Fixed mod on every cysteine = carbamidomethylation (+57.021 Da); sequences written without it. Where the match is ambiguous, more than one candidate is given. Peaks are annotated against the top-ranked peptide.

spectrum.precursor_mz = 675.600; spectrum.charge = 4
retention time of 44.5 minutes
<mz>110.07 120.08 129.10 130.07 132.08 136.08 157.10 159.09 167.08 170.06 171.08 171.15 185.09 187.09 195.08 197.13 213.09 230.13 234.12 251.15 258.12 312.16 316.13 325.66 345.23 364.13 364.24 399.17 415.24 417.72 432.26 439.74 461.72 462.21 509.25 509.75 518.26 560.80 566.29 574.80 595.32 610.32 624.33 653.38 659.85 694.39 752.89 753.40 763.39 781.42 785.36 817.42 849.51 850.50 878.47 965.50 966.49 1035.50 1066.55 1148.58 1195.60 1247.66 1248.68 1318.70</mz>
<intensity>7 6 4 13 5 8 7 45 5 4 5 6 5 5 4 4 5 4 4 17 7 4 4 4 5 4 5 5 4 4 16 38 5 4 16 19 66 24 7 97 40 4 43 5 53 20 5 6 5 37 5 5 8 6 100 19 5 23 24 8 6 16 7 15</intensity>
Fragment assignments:
* 345.23 = y3
* 432.26 = y4
* 595.32 = y5
* 694.39 = y6
* 781.42 = y7
* 878.47 = y8
* 439.74 = y8(2+)
* 965.50 = y9
* 1066.55 = y10
* 1195.60 = y11
* 251.15 = b2
* 364.24 = b3
* 763.39 = b6
* 417.72 = b7(2+)
* 1035.50 = b9
* 518.26 = b9(2+)
* 1148.58 = b10
* 574.80 = b10(2+)
* 1247.66 = b11
* 624.33 = b11(2+)
* 1318.70 = b12
* 659.85 = b12(2+)
* 752.89 = b13(2+)
* 817.42 = b14(2+)
* 509.25 = b9-H2O(2+)
* 157.10 = int SP-CO
* 167.08 = int SP-H2O
* 185.09 = int SP
* 230.13 = int AW-CO
* 258.12 = int AW
* 316.13 = int WE
* 110.07 = imm. H
* 120.08 = imm. F
* 136.08 = imm. Y
* 159.09 = imm. W
* 509.75 = b9-H2O(2+) isotope
Proposed sequence: IHLFHDASNLVAWETSPSVYSGIR
Est. probability: 90%
Explained intensity: 83%
Backbone bonds with an ion: 17 of 23
Protein's organism: Homo sapiens
Measured neutral mass: 2698.371 Da

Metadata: The sample material stems from Homo sapiens. Frag. method: HCD.